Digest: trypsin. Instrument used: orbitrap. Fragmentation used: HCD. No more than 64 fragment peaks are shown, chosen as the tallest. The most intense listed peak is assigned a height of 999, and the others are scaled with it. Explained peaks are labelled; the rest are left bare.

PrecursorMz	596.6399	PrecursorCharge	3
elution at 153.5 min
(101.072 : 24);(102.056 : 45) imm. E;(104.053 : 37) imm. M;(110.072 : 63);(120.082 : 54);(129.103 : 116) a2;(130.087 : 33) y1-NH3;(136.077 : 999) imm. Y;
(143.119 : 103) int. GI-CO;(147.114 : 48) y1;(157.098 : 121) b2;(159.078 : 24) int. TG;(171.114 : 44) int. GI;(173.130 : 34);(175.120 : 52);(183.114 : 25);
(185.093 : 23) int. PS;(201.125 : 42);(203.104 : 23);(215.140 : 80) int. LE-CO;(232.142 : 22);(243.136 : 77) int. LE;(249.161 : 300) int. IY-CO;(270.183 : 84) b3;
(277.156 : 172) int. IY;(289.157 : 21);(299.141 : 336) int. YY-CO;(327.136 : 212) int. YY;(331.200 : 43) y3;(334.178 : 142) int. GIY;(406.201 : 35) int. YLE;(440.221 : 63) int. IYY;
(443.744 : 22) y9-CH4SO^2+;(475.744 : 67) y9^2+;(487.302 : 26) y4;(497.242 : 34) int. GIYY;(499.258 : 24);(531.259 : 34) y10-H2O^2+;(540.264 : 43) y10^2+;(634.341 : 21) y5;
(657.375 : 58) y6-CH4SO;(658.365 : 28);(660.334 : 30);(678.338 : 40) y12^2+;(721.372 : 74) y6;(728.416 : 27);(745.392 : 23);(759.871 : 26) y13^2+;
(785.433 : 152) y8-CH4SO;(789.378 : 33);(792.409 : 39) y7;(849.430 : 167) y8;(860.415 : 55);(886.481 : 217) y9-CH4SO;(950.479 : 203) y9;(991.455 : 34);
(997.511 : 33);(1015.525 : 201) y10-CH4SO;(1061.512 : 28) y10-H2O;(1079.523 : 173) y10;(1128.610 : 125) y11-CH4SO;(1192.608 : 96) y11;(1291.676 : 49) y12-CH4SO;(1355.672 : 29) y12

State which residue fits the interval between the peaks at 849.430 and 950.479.
Between the peaks lies a gap of 101.049, matching threonine (T), for which the residue mass is 101.048.

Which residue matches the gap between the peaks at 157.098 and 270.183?
The gap equals 113.085 and corresponds to leucine or isoleucine (L/I), which has a residue mass of 113.084.

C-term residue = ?
Lysine (K).

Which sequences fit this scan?
* VGIYYLETGASM[Oxidation]RPSK (prob. 0.99)

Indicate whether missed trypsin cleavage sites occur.
Missed sites: 0.

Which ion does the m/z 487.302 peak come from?
m/z 487.302 is assigned as y4, that is, the last 4 residues (RPSK), charge 1+.

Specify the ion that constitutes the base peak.
The ion observed at m/z 136.077 is imm. Y. It represents the immonium ion of tyrosine.